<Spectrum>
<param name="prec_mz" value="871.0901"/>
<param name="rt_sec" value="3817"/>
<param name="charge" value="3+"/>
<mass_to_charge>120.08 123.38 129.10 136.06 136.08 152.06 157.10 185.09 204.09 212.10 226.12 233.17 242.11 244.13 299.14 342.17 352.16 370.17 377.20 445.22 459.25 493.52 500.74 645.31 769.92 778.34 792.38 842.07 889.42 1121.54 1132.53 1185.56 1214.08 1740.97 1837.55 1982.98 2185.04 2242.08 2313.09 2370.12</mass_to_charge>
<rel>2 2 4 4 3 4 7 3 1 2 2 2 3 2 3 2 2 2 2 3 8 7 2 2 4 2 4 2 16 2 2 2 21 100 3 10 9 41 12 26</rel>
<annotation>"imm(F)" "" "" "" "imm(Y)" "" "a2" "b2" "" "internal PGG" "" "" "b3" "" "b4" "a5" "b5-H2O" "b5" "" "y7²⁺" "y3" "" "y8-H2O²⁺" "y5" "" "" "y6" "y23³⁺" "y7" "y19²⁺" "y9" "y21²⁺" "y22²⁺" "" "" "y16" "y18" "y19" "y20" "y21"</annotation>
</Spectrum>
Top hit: SPGGAGSDTLVRYFANEPFADFHR
Confidence: 0.90
Modified residues: none; Elemental formula: C117H167N33O36; Monoisotopic mass: 2610.2251 Da; Error: +8.9 ppm; Intensity explained: 58%; Protein: Sortilin-related receptor (SORL1, Q92673); Position in protein: 393-416; Taxon: Homo sapiens

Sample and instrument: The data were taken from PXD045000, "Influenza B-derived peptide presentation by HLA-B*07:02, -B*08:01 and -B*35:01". Organism: Homo sapiens. Recorded for this sample: strain: C1R.B*35:01; material: B-lymphoblastoid cells; genotype: transfected with HLA-B*35:01; treatment: uninfected; extract: HLA class I peptides immunopurified with W6/32 antibody; fraction: pool 9. Protease digestion: not performed. The measurements were made on Q Exactive.